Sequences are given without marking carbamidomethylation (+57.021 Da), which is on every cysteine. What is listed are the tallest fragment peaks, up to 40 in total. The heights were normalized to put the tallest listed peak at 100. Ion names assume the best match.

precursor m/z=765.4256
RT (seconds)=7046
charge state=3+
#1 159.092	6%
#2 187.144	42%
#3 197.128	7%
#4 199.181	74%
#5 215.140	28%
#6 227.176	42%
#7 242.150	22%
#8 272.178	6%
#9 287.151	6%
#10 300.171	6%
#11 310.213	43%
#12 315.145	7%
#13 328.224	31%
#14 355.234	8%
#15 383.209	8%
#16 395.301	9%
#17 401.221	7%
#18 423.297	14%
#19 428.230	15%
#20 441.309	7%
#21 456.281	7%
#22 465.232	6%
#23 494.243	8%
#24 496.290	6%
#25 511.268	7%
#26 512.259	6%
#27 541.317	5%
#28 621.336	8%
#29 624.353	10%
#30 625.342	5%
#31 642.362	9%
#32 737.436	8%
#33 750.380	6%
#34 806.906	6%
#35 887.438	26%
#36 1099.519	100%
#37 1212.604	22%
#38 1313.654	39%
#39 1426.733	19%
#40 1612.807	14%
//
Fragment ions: 465.232 -> y4 | 621.336 -> y5 | 750.380 -> y6 | 887.438 -> y7 | 1099.519 -> y9 | 1212.604 -> y10 | 1313.654 -> y11 | 1426.733 -> y12 | 1612.807 -> y13 | 806.906 -> y13^2 | 227.176 -> b2 | 328.224 -> b3 | 441.309 -> b4 | 310.213 -> b3-H2O | 423.297 -> b4-H2O | 199.181 -> a2 | 187.144 -> internal LT-CO | 197.128 -> internal LT-H2O | 215.140 -> internal LT | 242.150 -> internal LQ | 272.178 -> internal WL-CO | 287.151 -> internal QW-CO | 300.171 -> internal WL | 315.145 -> internal QW | 355.234 -> internal ILQ | 383.209 -> internal WLT-H2O | 401.221 -> internal WLT | 428.230 -> internal LQW | 456.281 -> internal TILQ | 541.317 -> internal ILQW | 159.092 -> Imm-W
Proposed sequence: ILTILQWLTLPDHERPSVY (confidence 0.99)
Mods: none | Molecular formula: C108H168N26O29 | Precursor error: +3.4 ppm | Intensity explained: 90% | From protein: Autotaxin (ENPP2, Q13822) | Species: Homo sapiens | Termini: one end was not made by the enzyme

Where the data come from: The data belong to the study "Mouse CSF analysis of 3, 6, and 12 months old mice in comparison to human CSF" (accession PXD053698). Species listed for the study: Homo sapiens and Mus musculus. Sample details: clinical group: no history of neurological disease; material: cerebrospinal fluid. Peptides were produced with trypsin as the protease. Fragmentation by HCD; spectra measured on Q Exactive.